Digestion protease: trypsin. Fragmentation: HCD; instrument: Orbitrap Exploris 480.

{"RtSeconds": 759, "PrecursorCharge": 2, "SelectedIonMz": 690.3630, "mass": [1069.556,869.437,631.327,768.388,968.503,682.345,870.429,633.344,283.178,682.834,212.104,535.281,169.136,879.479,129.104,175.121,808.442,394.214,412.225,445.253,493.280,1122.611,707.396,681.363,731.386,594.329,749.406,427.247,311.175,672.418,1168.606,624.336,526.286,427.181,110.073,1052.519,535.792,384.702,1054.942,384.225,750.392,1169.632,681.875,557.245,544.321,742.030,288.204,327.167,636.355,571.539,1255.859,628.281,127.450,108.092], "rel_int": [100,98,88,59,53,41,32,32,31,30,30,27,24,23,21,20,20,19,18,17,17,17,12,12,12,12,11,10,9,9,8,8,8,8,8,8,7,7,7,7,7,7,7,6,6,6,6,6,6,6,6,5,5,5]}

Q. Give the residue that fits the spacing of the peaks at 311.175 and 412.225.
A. gap=101.050; residue=threonine (T); residue mass=101.048

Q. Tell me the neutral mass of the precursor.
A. The neutral mass is 1378.711 Da, from (m/z − 1.00728) × 2.

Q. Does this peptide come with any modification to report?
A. No, there is none to report.

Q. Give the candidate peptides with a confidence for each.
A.
1. GGPVTVTHPEMVR, probability 0.99

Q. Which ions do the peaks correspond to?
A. {"y9": 1069.556, "y7": 869.437, "y5": 631.327, "y6": 768.388, "y8": 968.503, "y11++": 633.344, "a4": 283.178, "b3": 212.104, "y9++": 535.281, "y1": 175.121, "b5-H2O": 394.214, "b5": 412.225, "b6-H2O": 493.280, "prec-H2O++": 681.363, "b8-H2O": 731.386, "b7-H2O": 594.329, "b8": 749.406, "b4": 311.175, "y10": 1168.606, "y11-H2O++": 624.336, "immonium H": 110.073, "y9-NH3": 1052.519, "y6++": 384.702, "a5": 384.225}

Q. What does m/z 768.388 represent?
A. Ion y6 is the peak at m/z 768.388: the last 6 residues (HPEMVR), charge 1+.

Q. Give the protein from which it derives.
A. Capsular polysaccharide biosynthesis protein CapD (DEACI_0264, A0A8S0W1N8), residues 464 to 476.